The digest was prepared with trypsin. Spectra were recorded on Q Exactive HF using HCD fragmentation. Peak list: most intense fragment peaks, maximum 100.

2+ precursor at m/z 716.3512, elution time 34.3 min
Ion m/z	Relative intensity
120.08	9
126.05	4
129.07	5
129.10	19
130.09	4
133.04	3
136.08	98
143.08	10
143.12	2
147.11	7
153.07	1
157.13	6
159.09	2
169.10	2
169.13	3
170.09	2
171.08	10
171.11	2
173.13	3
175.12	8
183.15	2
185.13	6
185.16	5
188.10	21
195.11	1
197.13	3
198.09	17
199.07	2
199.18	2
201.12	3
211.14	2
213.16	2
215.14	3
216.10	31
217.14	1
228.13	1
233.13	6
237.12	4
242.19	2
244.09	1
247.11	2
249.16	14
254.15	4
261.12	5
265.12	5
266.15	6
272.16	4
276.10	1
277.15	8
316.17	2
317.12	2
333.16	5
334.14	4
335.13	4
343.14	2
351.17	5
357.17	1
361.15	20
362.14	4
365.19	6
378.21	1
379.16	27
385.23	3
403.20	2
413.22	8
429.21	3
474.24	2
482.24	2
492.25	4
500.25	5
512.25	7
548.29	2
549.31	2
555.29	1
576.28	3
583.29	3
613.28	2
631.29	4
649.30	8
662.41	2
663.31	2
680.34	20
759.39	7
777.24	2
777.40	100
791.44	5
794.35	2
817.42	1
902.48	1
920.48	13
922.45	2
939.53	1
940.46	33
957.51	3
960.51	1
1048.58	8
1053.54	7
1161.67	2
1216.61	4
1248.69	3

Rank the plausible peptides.
1. NTYIYPPAFSMK, probability 99%

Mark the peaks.
y1 at 147.11, y3 at 365.19, y4 at 512.25, y5 at 583.29, y6 at 680.34, y7 at 777.40, y8 at 940.46, y9 at 1053.54, y10 at 1216.61, b2 at 216.10, b3 at 379.16, b4 at 492.25, y1-H2O at 129.10, y1-NH3 at 130.09, y2-NH3 at 261.12, y7-H2O at 759.39, y8-H2O at 922.45, b2-H2O at 198.09, b2-NH3 at 199.07, b3-H2O at 361.15, b3-NH3 at 362.14, b4-H2O at 474.24, a2 at 188.10, a3 at 351.17, PA internal at 169.10, PP internal at 195.11, TY-CO internal at 237.12, TY-H2O internal at 247.11, YI-CO internal at 249.16, TY internal at 265.12, PPA internal at 266.15, YI internal at 277.15, TYI internal at 378.21, PAFS internal at 403.20, PPAF internal at 413.22, YPPA internal at 429.21, PPAFS internal at 500.25, PPAFSM internal at 631.29, Imm-F at 120.08, Imm-Y at 136.08

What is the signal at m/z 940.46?
That's y8 at m/z 940.46, in other words the last 8 residues (YPPAFSMK), charge 1+.

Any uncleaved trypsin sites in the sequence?
Missed cleavages: none.